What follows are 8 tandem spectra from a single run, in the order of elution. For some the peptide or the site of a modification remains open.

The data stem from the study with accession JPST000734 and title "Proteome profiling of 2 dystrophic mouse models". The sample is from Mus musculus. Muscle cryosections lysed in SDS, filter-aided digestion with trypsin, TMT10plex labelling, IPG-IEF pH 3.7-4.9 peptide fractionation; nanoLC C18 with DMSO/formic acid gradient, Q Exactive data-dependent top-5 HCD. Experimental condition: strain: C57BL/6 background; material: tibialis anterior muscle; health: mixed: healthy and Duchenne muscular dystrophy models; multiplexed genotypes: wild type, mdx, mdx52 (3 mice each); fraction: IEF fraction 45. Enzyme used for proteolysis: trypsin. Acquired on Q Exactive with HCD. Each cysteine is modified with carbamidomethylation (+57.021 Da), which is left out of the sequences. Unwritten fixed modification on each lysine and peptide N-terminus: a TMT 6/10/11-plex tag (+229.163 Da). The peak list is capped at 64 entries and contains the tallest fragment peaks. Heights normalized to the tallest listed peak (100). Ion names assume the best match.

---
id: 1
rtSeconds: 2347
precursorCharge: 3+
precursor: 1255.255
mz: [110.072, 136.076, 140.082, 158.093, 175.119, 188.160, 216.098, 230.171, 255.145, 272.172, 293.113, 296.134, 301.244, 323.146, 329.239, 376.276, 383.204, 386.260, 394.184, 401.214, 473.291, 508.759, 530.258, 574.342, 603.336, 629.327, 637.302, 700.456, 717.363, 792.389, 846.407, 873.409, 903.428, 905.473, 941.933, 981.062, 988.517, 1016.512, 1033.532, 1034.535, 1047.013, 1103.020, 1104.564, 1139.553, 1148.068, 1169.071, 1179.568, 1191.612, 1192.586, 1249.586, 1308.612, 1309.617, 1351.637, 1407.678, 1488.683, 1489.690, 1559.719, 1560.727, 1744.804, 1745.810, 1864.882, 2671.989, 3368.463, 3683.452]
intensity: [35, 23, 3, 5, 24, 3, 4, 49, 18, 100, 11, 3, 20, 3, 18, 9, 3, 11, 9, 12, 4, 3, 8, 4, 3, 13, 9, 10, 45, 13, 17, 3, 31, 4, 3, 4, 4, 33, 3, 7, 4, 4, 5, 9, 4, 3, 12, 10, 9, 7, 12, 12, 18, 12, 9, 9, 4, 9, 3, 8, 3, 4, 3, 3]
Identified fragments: 110.072 [Imm-H], 136.076 [Imm-Y], 158.093 [y1-17], 175.119 [y1], 216.098 [internal TN], 230.171 [intact tag], 255.145 [y2-17], 272.172 [y2], 293.113 [internal YE], 296.134 [internal THG], 301.244 [a1], 329.239 [b1], 383.204 [y3-18], 386.260 [b2], 401.214 [y3], 473.291 [b3], 508.759 [y8-17(2+)], 530.258 [y4], 629.327 [y5], 717.363 [b5], 792.389 [y6], 846.407 [b6], 873.409 [y15(2+)], 903.428 [b7], 905.473 [y7], 941.933 [y16(2+)], 988.517 [a8], 1016.512 [b8], 1033.532 [y8], 1103.020 [b19(2+)], 1104.564 [y9], 1179.568 [b9], 1191.612 [y10], 1249.586 [precursor-17(3+)], 1308.612 [b10], 1309.617 [b10 isotope], 1351.637 [y11], 1407.678 [b11], 1488.683 [y12], 1489.690 [y12 isotope], 1559.719 [y13], 1745.810 [y15], 1864.882 [b16-17]
What it could be:
* VGSEDEGLYEVSATNTHGQ(deam)AHCSAQLYVEEPR | about even
* VGSEDEGLYEVSATN(deam)THGQAHCSAQLYVEEPR | less likely
* VGSEDEGLYEVSATNTHGQAHCSAQLYVEEPR via the M+1 peak | less likely
Deamidation and a 13C precursor both add about 1 Da.
Protein match: Striated muscle-specific serine/threonine-protein kinase (Speg, Q62407) | Organism: Mus musculus | Observed mass: 3762.743 Da

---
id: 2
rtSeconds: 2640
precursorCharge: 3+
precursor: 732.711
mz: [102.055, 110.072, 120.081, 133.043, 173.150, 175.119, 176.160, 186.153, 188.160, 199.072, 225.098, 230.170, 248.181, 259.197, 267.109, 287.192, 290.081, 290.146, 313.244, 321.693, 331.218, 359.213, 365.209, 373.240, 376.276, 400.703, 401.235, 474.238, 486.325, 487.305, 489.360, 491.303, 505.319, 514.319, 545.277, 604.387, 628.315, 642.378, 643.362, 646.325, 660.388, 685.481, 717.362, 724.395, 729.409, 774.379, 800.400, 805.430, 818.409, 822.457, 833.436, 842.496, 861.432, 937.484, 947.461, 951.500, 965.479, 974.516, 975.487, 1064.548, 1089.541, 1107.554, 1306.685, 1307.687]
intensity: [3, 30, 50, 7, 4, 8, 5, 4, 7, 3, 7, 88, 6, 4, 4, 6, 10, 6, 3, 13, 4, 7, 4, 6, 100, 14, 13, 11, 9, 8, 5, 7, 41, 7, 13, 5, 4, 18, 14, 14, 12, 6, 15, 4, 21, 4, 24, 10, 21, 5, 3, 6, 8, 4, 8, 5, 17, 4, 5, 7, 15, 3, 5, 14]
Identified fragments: 102.055 [Imm-E], 175.119 [y1], 230.170 [intact tag], 400.703 [y7-18(2+)], 545.277 [y10(2+)], 628.315 [y5-18], 646.325 [y5], 717.362 [y6], 800.400 [y7-18], 818.409 [y7], 1089.541 [y10], 1306.685 [b7], 1307.687 [b7 isotope]
What it could be:
* QKEM(ox)DEAATAEERGR via the M+1 peak | more likely than not
Observed mass: 2195.111 Da (M+1 peak)

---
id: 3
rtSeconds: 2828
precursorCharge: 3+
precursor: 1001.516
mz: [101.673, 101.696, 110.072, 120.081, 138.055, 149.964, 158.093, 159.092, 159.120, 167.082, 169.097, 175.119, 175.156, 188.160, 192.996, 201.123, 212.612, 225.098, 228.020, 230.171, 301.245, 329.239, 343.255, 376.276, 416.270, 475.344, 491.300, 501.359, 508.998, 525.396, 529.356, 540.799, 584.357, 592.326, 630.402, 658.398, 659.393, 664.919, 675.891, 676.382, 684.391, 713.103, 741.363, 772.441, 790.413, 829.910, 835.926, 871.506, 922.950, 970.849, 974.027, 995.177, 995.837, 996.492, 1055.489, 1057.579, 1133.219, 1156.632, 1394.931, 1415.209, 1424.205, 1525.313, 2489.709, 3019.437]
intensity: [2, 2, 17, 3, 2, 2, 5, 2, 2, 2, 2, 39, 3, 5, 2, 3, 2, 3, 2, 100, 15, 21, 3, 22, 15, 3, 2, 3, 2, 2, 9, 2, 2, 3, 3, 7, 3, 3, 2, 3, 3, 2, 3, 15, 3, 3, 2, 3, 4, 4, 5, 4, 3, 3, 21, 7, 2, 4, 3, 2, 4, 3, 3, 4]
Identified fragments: 110.072 [Imm-H], 158.093 [y1-17], 159.092 [Imm-W], 175.119 [y1], 201.123 [internal SL], 225.098 [internal HS], 230.171 [intact tag], 301.245 [a1], 329.239 [b1], 416.270 [b2], 501.359 [a3], 529.356 [b3], 630.402 [a4], 658.398 [b4], 741.363 [y6], 772.441 [b5], 790.413 [internal WMKD], 829.910 [y12(2+)], 871.506 [b6], 922.950 [y13(2+)], 995.177 [precursor-17(3+)], 1055.489 [y9], 1057.579 [b8], 1156.632 [b9]
What it could be:
* VSLENVEGVWMKDGQEVQHSDR via the M+2 peak | almost certain
Modifications: only the fixed ones | Matched intensity: 71% | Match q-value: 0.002 | Protein match: Titin (Ttn, A2ASS6) | Organism: Mus musculus | Observed mass: 3001.526 Da (M+2 peak) | Residues whose order the peaks leave open: E7-G8, M11-D13, G14-E16, V17-D21

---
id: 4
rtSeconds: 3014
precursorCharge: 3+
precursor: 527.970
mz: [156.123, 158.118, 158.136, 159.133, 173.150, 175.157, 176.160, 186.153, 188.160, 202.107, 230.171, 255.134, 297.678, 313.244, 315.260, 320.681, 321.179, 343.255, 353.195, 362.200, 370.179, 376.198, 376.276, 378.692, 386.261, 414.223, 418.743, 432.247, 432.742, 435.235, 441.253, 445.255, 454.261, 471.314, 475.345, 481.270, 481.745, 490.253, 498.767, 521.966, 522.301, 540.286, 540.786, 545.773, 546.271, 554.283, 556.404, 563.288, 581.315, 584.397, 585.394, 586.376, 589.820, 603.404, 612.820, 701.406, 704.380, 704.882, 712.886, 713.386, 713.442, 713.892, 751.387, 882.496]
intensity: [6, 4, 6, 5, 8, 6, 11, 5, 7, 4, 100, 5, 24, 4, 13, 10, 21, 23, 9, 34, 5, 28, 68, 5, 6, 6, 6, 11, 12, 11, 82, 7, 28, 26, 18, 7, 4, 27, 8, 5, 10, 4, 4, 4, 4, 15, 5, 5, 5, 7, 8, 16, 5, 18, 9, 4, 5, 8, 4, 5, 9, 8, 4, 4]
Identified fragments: 230.171 [intact tag], 315.260 [a1], 343.255 [b1], 376.276 [y1], 432.247 [y6-18(2+)], 432.742 [y6-17(2+)], 441.253 [y6(2+)], 471.314 [b2], 475.345 [y2], 490.253 [b7-17(2+)], 498.767 [b7(2+)], 521.966 [precursor-18(3+)], 522.301 [precursor-17(3+)], 545.773 [b8-17(2+)], 546.271 [b8-17(2+) isotope], 554.283 [b8(2+)], 586.376 [y3], 701.406 [b4]
What it could be:
* LQETHASE(-h2o)VK | highly likely
Modifications: dehydration on E8 | Matched intensity: 53% | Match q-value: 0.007 | Protein match: Centrosomal protein of 290 kDa (Cep290, Q6A078) | Organism: Mus musculus | Observed mass: 1580.888 Da | Residues whose order the peaks leave open: E3-T4, H5-S7

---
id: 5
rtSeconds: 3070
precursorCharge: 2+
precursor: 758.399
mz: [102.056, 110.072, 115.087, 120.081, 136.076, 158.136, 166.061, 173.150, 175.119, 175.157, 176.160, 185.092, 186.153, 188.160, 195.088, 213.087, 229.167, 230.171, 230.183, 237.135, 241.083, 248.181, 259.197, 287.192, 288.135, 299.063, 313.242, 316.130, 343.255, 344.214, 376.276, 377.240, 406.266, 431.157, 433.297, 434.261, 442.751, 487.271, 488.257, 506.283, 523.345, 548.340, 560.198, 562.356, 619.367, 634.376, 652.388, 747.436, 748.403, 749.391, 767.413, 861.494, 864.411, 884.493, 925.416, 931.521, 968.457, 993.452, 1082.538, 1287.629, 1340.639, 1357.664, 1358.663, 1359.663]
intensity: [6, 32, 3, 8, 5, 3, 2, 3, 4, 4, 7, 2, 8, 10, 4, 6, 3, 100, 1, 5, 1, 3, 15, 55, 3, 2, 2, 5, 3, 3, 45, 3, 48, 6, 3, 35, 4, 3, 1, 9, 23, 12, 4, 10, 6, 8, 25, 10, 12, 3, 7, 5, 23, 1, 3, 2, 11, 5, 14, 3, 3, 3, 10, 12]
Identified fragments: 102.056 [Imm-E], 120.081 [Imm-F], 230.171 [intact tag], 259.197 [a1], 287.192 [b1], 288.135 [internal PW(diox)-28], 316.130 [internal PW(diox)], 376.276 [y1], 406.266 [a2], 431.157 [internal PW(diox)D], 434.261 [b2], 523.345 [y2], 560.198 [internal PW(diox)DE], 634.376 [y3-18], 652.388 [y3], 767.413 [y4], 864.411 [b5], 968.457 [y5-17], 993.452 [b6], 1082.538 [y6]
What it could be:
* GFPW(diox)DEFK | highly likely
Modifications: dioxidation on W4 | Matched intensity: 66% | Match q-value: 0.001 | Protein match: FAS-associated factor 1 (Faf1, P54731) | Organism: Mus musculus | Observed mass: 1514.783 Da | Residues whose order the peaks leave open: P3-W4

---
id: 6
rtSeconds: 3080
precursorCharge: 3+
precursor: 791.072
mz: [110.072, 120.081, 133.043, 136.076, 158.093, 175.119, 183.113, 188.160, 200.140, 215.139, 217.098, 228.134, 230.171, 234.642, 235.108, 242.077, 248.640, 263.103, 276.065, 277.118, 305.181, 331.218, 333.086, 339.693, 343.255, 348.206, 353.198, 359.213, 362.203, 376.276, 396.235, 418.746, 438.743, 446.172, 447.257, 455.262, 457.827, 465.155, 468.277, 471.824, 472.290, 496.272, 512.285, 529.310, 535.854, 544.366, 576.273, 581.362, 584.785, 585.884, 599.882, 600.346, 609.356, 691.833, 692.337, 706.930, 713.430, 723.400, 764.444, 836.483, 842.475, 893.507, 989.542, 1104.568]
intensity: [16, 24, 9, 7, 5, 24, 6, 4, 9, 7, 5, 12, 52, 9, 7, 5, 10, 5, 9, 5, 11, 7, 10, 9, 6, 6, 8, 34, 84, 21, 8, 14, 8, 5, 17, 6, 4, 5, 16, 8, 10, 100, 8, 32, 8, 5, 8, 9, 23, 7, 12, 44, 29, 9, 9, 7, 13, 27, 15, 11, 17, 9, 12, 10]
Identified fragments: no assignments
What it could be: no peptide assigned
Observed mass: 2370.194 Da

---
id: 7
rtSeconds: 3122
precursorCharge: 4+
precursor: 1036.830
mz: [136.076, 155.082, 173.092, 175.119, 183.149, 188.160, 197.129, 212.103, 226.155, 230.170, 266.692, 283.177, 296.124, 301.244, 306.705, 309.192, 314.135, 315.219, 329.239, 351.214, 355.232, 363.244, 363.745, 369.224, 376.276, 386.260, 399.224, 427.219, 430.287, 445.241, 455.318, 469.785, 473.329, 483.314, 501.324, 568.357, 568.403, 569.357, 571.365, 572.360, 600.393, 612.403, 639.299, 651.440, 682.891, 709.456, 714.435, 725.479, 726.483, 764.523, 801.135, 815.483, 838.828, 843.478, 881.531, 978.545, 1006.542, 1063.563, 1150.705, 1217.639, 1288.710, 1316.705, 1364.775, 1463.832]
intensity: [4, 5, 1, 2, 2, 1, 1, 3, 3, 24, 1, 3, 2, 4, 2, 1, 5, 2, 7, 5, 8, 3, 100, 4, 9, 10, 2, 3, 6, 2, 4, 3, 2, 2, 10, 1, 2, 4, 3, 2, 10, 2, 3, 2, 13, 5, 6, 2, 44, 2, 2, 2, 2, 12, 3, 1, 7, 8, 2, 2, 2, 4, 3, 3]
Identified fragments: 136.076 [Imm-Y], 155.082 [internal GP], 173.092 [internal TA], 197.129 [internal VP], 212.103 [internal GPG], 230.170 [intact tag], 266.692 [y2(2+)], 296.124 [internal PTD-18], 301.244 [a1], 306.705 [y3-17(2+)], 314.135 [internal PTD], 315.219 [y3(2+)], 329.239 [b1], 351.214 [internal PPR], 355.232 [y4-17(2+)], 363.745 [y4(2+)], 376.276 [y1], 427.219 [internal PTDI], 430.287 [b2], 455.318 [internal PK], 469.785 [y6(2+)], 473.329 [a3], 483.314 [b3-18], 501.324 [b3], 568.403 [internal IPK], 600.393 [b4], 612.403 [y3-17], 639.299 [internal PLSEPD], 651.440 [internal PKPV], 682.891 [y10(2+)], 709.456 [y4-17], 714.435 [b5], 726.483 [y4], 764.523 [internal PKPVL], 801.135 [y18(3+)], 815.483 [a6], 838.828 [y19(3+)], 843.478 [b6], 881.531 [internal PTDIPK], 978.545 [a7], 1006.542 [b7], 1063.563 [b8], 1217.639 [b10], 1288.710 [a11], 1316.705 [b11], 1364.775 [y10], 1463.832 [y23(2+)]
What it could be:
* VTAVNEYGPGVPTDIPKPVLASDPLSEPDPPRK via the M+1 peak | almost certain
Modifications: only the fixed ones | Matched intensity: 88% | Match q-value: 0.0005 | Protein match: Titin (Ttn, A2ASS6) | Organism: Mus musculus | Observed mass: 4143.291 Da (M+1 peak) | Residues whose order the peaks leave open: P9-G10, P12-D14, P16-D23, P24-E27, P28-D29

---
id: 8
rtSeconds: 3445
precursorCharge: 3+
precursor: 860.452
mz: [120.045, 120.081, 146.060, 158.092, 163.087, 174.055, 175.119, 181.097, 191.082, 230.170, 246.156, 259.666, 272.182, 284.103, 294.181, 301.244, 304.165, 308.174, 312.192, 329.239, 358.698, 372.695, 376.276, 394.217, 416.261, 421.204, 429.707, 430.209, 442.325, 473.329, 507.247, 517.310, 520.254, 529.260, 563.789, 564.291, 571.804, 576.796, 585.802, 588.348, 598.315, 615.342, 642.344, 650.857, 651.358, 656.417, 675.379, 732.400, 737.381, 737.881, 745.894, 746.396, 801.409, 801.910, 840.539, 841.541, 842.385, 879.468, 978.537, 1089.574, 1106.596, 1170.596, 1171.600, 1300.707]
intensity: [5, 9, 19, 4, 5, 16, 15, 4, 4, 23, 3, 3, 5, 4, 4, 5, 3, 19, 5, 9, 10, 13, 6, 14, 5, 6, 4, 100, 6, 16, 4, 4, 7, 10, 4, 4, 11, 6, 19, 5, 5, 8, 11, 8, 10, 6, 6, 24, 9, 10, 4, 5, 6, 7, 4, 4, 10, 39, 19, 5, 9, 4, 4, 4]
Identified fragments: 120.081 [Imm-F], 158.092 [y1-17], 175.119 [y1], 230.170 [intact tag], 246.156 [y2], 294.181 [internal PTL-18], 304.165 [internal LW(kyn)], 308.174 [b3(2+)], 312.192 [internal PTL], 372.695 [b4(2+)], 416.261 [y4], 421.204 [b5-18(2+)], 430.209 [b5(2+)], 517.310 [y5], 520.254 [b7-18(2+)], 529.260 [b7(2+)], 576.796 [b8-18(2+)], 585.802 [b8(2+)], 588.348 [y6], 598.315 [b3-17], 615.342 [b3], 642.344 [b9(2+)], 675.379 [y7], 732.400 [y8], 737.381 [b10(2+)], 737.881 [b10(2+) isotope], 801.409 [b11(2+)], 801.910 [b11(2+) isotope], 842.385 [b5-17], 879.468 [y9], 978.537 [y10], 1089.574 [y11-17], 1106.596 [y11], 1170.596 [b8], 1171.600 [b8 isotope]
What it could be:
* NRDEDPTLLW(kyn)QVFGSATGLAR | highly likely
Modifications: oxidation to kynurenine on W10 | Matched intensity: 68% | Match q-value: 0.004 | Protein match: Voltage-dependent calcium channel subunit alpha-2/delta-1 (Cacna2d1, O08532) | Organism: Mus musculus | Observed mass: 2578.334 Da | Residues whose order the peaks leave open: N1-D3, P6-T7, G18-L19